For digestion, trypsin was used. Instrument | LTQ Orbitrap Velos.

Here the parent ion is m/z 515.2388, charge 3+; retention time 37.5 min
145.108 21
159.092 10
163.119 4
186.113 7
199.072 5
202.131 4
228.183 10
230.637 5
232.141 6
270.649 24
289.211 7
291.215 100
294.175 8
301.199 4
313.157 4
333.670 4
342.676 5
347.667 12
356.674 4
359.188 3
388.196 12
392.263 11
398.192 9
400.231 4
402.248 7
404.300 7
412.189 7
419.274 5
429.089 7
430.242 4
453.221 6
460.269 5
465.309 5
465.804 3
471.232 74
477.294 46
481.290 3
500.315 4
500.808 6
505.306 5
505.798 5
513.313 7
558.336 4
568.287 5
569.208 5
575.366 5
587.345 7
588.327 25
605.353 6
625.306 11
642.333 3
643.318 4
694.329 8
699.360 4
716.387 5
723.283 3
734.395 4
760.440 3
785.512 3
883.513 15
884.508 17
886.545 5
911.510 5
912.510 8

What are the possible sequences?
[+144.1021]-GGET[+79.9663]PGSEQWK[+144.1021]
ID confidence: very high

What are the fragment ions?
291.22: y1, 477.29: y2, 605.35: y3, 734.40: y4, 202.13: b1, 388.20: b3, 569.21: b4, 723.28: b6, 460.27: y2-NH3, 230.64: y2-NH3++, 587.35: y3-H2O, 588.33: y3-NH3, 716.39: y4-H2O, 359.19: y4-NH3++, 471.23: b4-H3PO4, 568.29: b5-H3PO4, 625.31: b6-H3PO4, 159.09: immonium W, 145.11: cleaved tag